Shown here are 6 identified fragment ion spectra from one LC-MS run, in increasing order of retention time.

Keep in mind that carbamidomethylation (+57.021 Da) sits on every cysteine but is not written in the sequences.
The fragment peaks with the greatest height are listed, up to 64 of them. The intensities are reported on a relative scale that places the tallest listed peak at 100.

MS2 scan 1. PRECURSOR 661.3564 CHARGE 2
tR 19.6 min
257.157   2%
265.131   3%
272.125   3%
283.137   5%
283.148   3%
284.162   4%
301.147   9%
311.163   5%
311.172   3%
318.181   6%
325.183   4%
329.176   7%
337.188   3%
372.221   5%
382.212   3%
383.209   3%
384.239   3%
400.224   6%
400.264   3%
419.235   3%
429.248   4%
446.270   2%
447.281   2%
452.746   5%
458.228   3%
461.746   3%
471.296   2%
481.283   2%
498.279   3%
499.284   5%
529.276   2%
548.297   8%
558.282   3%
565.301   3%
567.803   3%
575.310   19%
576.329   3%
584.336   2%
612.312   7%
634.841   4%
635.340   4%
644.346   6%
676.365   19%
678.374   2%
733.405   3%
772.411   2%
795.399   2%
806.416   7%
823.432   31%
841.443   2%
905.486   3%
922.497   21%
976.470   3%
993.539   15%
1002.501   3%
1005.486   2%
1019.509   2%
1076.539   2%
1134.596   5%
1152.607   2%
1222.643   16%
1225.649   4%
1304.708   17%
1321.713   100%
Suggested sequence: VAGTAVFTEKNGK, confident
Bond coverage: 8 of 12 | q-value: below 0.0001 | Residues the ladder does not order: A2-T4, N11-K13
Annotated peaks: {"301.147": "y3-NH3", "311.172": "b4-H2O", "318.181": "y3", "329.176": "b4", "372.221": "a5", "382.212": "b5-H2O", "400.224": "b5", "429.248": "y4-NH3", "446.270": "y4", "452.746": "y8-H2O++", "461.746": "y8++", "471.296": "a6", "481.283": "b6-H2O", "499.284": "b6", "558.282": "y5-NH3", "567.803": "y11-NH3++", "575.310": "y5", "676.365": "y6", "806.416": "y7-NH3", "823.432": "y7", "905.486": "y8-NH3", "922.497": "y8", "993.539": "y9", "1134.596": "y11-NH3", "1222.643": "y12", "1321.713": "parent"}

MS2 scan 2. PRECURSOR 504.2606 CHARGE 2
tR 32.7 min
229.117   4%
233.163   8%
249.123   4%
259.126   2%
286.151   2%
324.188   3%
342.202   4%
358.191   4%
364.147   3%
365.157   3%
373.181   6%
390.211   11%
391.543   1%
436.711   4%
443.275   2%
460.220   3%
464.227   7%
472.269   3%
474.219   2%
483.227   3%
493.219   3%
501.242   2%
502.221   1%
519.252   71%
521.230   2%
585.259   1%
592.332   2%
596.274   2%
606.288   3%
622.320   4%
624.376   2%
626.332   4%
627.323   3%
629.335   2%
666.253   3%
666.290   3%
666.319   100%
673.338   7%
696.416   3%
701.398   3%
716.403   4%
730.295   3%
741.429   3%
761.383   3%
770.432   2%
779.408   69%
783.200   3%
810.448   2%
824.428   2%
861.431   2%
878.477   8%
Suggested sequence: EVLFESQR, confident
Bond coverage: 5 of 7 | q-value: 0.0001 | Residues the ladder does not order: S6-R8
Annotated peaks: {"229.117": "b2", "286.151": "y2-NH3", "324.188": "b3-H2O", "342.202": "b3", "373.181": "y3-NH3", "390.211": "y3", "501.242": "y4-H2O", "502.221": "y4-NH3", "519.252": "y4", "666.319": "y5", "761.383": "y6-H2O", "779.408": "y6", "861.431": "y7-NH3", "878.477": "y7"}

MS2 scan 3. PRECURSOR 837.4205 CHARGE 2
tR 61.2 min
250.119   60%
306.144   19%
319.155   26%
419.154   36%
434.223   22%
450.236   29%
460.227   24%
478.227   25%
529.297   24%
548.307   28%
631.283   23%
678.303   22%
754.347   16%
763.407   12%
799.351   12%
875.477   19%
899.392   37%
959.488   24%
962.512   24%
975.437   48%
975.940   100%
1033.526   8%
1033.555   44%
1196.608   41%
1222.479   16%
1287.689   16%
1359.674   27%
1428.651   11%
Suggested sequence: SINYYASTNLLSAEK, probable
Bond coverage: 6 of 14 | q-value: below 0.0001 | Residues the ladder does not order: S1-N3, T8-L11, S12-K15
Annotated peaks: {"434.223": "y4", "450.236": "a4", "478.227": "b4", "529.297": "y5-H2O", "799.351": "b7", "875.477": "y8", "962.512": "y9", "1033.555": "y10", "1196.608": "y11", "1359.674": "y12"}

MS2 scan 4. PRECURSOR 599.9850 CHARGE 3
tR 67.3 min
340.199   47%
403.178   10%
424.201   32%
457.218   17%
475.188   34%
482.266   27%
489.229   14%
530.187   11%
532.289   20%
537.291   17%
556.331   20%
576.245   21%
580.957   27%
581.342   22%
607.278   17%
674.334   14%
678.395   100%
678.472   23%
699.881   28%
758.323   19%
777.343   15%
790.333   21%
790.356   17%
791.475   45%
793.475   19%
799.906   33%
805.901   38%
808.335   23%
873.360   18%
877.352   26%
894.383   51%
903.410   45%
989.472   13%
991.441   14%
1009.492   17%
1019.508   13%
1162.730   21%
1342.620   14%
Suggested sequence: TVSNSFEEILPVPTHK, probable
Bond coverage: 6 of 15 | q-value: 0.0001 | Residues the ladder does not order: T1-S5, F6-E8, P13-K16
Annotated peaks: {"482.266": "y4", "489.229": "b5", "532.289": "int. PVPTH", "581.342": "y5", "678.395": "y6", "791.475": "y7", "877.352": "b8-NH3", "894.383": "b8", "989.472": "b9-H2O"}

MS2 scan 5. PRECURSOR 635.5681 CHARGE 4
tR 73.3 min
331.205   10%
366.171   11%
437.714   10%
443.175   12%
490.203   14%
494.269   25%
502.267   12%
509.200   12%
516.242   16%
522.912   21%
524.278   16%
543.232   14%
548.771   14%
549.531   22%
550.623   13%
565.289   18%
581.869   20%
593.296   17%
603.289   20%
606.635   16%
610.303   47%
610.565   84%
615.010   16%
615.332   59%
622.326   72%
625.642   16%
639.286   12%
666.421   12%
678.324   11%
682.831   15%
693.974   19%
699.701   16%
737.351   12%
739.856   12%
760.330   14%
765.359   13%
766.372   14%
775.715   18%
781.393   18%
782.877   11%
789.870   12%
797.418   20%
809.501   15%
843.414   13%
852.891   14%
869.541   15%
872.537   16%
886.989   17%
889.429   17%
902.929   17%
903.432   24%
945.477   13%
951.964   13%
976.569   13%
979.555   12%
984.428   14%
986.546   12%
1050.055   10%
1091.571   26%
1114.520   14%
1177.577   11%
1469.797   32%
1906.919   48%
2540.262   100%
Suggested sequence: TPEDTIFHQELHDLQLQYVGR, probable
Bond coverage: 8 of 20 | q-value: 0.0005 | Residues the ladder does not order: P2-D4, T5-H12, L14-Q15, V19-R21
Annotated peaks: {"331.205": "y3", "443.175": "b4", "494.269": "y4", "610.303": "y20++++", "622.326": "y5", "639.286": "b6-H2O", "699.701": "y17+++", "902.929": "b15++", "903.432": "b15++ isotope", "976.569": "y8", "1091.571": "y9"}

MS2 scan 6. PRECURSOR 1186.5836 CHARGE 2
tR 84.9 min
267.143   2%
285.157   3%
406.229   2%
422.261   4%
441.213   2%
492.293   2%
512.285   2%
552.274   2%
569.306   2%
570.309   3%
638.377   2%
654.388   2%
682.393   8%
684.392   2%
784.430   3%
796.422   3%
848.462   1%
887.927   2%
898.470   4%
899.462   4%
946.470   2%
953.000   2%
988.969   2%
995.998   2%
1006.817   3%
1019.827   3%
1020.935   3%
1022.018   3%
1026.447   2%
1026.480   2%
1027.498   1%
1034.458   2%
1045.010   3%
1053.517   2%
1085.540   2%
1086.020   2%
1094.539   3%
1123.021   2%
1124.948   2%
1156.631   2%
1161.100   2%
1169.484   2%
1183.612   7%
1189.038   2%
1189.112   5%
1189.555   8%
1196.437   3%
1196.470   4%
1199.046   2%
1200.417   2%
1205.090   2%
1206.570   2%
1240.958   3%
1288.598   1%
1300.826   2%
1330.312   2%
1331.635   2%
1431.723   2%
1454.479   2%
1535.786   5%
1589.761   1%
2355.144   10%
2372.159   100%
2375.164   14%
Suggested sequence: NAVINGITDWVYEEEFAFVR, probable
Bond coverage: 8 of 19 | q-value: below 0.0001 | Residues the ladder does not order: N1-V3, I4-N5, T8-D9, W10-V11, E13-F16, A17-R20
Annotated peaks: {"267.143": "b3-H2O", "285.157": "b3", "492.293": "y4", "512.285": "b5", "552.274": "b6-NH3", "569.306": "b6", "682.393": "b7", "898.470": "b9", "1026.480": "y8", "1085.540": "y18-NH3++", "1183.612": "b11", "1189.555": "y9", "2372.159": "parent"}

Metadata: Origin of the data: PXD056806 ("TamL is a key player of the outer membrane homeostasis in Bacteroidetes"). The biological source of the sample is Flavobacterium johnsoniae. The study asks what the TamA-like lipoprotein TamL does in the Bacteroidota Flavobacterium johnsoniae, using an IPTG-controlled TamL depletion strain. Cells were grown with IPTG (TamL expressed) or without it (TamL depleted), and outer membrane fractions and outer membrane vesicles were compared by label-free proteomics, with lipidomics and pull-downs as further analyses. Experimental condition: medium: CYE medium. Digested with trypsin. Instrument of acquisition: timsTOF Pro.